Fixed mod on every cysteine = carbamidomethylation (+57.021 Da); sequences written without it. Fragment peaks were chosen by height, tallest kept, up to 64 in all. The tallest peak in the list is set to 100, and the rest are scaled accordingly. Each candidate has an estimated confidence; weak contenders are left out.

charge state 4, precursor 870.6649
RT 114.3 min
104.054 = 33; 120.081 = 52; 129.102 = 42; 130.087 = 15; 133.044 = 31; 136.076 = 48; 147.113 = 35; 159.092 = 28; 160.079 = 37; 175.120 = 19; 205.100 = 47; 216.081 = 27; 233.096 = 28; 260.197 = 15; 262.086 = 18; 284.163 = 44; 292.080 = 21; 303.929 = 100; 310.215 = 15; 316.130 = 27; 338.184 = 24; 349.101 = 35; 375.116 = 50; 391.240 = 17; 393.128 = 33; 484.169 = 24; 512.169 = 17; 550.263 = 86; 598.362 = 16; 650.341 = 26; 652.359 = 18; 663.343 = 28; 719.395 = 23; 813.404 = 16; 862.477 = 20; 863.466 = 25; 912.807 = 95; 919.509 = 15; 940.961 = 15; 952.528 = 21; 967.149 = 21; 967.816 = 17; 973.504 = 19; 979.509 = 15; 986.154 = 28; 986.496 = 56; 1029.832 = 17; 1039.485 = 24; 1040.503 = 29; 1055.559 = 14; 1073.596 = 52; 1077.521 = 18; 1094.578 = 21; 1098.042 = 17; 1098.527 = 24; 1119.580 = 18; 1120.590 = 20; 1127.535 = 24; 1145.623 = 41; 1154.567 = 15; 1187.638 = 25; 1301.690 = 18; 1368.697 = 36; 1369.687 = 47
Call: MTCMGYPGTTLDKVELDAETFAEWKVDMLK - 90%
PTMs: only the fixed ones
Theoretical neutral mass: 3478.6169 Da
Mass error: +3.9 ppm
Intensity explained: 43%
Cleavages seen: 10 of 29
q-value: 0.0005
Source protein: Alpha-N-acetylgalactosaminidase (Naga, Q9QWR8)
Neutral mass: 3478.630 Da
Residues whose order the peaks leave open: M1-T2, P7-F21, A22-E23, W24-D27
Annotation:
| m/z | ion |
|---|---|
| 147.113 | y1 |
| 260.197 | y2 |
| 391.240 | y3 |
| 919.509 | y7 |
| 1119.580 | y9 |
| 1368.697 | y24 2+ |
| 912.807 | y24 3+ |
| 967.149 | y25 3+ |
| 986.154 | y26 3+ |
| 1029.832 | y27 3+ |
| 233.096 | b2 |
| 393.128 | b3 |
| 129.102 | y1-H2O |
| 130.087 | y1-NH3 |
| 375.116 | b3-H2O |
| 205.100 | a2 |
| 349.101 | int(CMG) |
| 104.054 | imm. M |
| 120.081 | imm. F |
| 133.044 | imm. C(cam) |
| 136.076 | imm. Y |
| 159.092 | imm. W |
| 986.496 | y26 3+ isotope |
| 1120.590 | y9 isotope |
Further peaks fit a co-eluting peptide: LTLLNNPLSIIPDYR, 2+, precursor 871.49. Ions: y1 175.120, y2 338.184, y4 550.263, y5 663.343, y7 863.466, y9 1073.596, y10 1187.638, y11 1301.690

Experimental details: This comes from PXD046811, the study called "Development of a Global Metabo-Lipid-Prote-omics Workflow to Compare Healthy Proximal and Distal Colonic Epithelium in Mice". In terms of species, the sample is from Mus musculus. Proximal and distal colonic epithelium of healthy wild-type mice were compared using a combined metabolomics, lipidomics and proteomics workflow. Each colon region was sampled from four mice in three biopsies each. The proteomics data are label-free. Recorded for this sample: genotype: wild type; health: healthy. Digestion protease: trypsin. Setup: Q Exactive HF-X, HCD.